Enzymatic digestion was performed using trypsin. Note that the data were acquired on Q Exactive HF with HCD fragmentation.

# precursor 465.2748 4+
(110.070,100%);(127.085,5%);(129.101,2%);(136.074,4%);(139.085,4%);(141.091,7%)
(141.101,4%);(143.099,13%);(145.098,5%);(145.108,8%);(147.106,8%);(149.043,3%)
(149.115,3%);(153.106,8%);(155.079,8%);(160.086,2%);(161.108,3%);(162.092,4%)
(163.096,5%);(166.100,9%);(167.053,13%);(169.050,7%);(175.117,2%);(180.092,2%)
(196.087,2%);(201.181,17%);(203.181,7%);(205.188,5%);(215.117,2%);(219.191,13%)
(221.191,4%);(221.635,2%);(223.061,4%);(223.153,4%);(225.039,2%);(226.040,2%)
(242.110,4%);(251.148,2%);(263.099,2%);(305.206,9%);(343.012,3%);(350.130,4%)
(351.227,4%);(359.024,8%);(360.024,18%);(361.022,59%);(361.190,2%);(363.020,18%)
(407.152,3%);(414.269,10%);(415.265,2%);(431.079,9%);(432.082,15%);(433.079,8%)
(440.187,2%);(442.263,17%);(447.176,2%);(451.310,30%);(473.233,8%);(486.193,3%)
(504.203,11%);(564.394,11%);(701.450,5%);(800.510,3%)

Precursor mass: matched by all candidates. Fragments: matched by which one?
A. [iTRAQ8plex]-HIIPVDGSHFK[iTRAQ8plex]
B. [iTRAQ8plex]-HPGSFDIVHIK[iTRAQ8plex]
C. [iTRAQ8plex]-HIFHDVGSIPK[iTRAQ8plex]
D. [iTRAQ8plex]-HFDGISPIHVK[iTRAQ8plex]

It's B: [iTRAQ8plex]-HPGSFDIVHIK[iTRAQ8plex].

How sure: 0.99
Matched peaks: 451.310 (y1); 564.394 (y2); 701.450 (y3); 351.227 (y3^2); 800.510 (y4); 305.206 (y5^3); 442.263 (b1); 221.635 (b1^2); 473.233 (b6^2); 414.269 (a1); 242.110 (internal-PGS); 350.130 (internal-SFD); 407.152 (internal-GSFD); 504.203 (internal-PGSFD); 110.070 (imm. H)